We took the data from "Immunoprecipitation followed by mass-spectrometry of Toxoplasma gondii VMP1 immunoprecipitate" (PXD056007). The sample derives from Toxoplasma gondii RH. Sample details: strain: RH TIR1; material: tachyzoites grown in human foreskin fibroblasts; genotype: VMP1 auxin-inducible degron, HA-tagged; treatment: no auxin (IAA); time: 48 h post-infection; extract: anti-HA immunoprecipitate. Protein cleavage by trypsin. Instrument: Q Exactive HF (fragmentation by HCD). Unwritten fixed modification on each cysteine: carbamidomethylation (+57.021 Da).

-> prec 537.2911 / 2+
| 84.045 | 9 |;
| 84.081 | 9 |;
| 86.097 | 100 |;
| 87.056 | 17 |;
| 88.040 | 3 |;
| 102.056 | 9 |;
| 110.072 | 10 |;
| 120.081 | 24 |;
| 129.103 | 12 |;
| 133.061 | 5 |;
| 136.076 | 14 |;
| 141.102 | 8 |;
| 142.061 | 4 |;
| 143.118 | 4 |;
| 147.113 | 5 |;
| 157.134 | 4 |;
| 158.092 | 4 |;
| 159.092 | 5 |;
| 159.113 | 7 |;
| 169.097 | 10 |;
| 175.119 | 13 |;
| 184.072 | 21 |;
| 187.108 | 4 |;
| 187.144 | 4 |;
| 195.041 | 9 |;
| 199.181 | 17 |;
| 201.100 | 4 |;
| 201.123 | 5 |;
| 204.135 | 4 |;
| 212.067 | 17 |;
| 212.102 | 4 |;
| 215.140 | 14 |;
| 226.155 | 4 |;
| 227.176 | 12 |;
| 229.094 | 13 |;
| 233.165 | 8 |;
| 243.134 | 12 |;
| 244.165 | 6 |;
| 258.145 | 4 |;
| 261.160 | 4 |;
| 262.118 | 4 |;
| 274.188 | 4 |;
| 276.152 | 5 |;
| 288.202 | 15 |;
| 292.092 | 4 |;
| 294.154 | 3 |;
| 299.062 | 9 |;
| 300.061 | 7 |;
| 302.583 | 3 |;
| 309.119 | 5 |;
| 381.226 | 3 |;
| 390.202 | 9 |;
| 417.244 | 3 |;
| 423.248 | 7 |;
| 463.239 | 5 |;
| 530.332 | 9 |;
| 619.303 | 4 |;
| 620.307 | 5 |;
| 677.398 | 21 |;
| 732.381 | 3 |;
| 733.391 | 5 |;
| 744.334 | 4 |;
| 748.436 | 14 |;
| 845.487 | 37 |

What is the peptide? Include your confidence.
1) NNPAFLELR: high, 99%

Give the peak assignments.
E-H2O immonium 84.045, L/I immonium 86.097, a1 87.056, E immonium 102.056, F immonium 120.081, internal PA-CO 141.102, y1-NH3 158.092, internal PA 169.097, y1 175.119, a2 201.100, b2-NH3 212.067, internal NP 212.102, internal LE-CO 215.140, b2 229.094, internal FL-CO 233.165, internal LE 243.134, internal FL 261.160, y2 288.202, b3-NH3 309.119, internal FLE 390.202, y3 417.244, y7++ 423.248, y4 530.332, y5 677.398, y6 748.436, y7 845.487

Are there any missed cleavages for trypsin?
Missed sites: 0.

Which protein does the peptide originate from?
Prohibitin (BN1205_022550, B9PGD2), residues 236 to 244.

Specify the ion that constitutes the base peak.
m/z 86.097, ion L/I immonium, the immonium ion of leucine or isoleucine.

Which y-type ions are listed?
y1, y2, y3, y4, y5, y6 and y7.